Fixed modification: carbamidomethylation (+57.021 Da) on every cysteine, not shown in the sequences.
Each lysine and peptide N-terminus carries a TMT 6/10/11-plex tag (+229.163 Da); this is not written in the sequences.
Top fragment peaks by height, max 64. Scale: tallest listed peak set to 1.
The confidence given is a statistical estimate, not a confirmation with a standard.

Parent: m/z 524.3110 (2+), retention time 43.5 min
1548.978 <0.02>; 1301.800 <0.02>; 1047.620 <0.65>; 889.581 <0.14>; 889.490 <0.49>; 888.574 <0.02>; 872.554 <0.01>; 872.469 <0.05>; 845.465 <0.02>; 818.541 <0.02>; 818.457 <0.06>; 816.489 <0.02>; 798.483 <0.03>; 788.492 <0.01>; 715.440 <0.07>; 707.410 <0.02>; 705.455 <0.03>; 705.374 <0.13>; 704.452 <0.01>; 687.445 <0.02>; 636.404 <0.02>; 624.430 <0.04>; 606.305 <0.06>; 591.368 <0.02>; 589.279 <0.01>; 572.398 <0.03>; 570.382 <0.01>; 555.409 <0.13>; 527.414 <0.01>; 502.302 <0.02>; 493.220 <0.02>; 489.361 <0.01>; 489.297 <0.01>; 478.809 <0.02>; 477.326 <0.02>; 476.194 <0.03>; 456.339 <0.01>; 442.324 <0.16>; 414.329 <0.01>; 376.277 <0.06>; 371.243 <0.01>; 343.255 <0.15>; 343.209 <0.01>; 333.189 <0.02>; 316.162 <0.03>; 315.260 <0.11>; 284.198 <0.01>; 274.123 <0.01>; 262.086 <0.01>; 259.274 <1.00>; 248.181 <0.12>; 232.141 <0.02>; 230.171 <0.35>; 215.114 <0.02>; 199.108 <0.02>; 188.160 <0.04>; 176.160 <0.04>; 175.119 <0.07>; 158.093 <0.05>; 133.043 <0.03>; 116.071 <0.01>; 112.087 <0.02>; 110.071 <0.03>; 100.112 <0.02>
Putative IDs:
1. IVLCTGR - high
Formula: C42[13C]4H83N12[15N]O12S
Calculated monoisotopic mass: 1046.6109 Da
Error: -3.3 ppm
Intensity explained: 47%
Bonds covered: 6 of 6
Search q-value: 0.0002
Protein match: Putative phosphatase YxeH (yxeH, P54947)
Organism: Bacillus subtilis
Stretches of unproven order: none
Identified fragments:
175.119 y1 +R
232.141 y2 +G
333.189 y3 +T
493.220 y4 +C
606.305 y5 +L
705.374 y6 +V
343.255 b1 +I
442.324 b2 +V
555.409 b3 +L
715.440 b4 +C
816.489 b5 +T
158.093 y1-NH3
215.114 y2-NH3
316.162 y3-NH3
476.194 y4-NH3
589.279 y5-NH3
798.483 b5-H2O
315.260 a1
414.329 a2
527.414 a3
687.445 a4
788.492 a5
1047.620 prec
112.087 imm(R-NH3)
133.043 imm(C(cam))
230.171 intact tag

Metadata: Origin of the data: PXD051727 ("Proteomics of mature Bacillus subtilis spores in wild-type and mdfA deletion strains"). The sample was sourced from Bacillus subtilis PY79. Sample details: strain: PY79; material: mature spores; extract: high pH reversed-phase peptide fraction; fraction: 7. Peptides were generated by digestion with trypsin. Instrument = Orbitrap Fusion.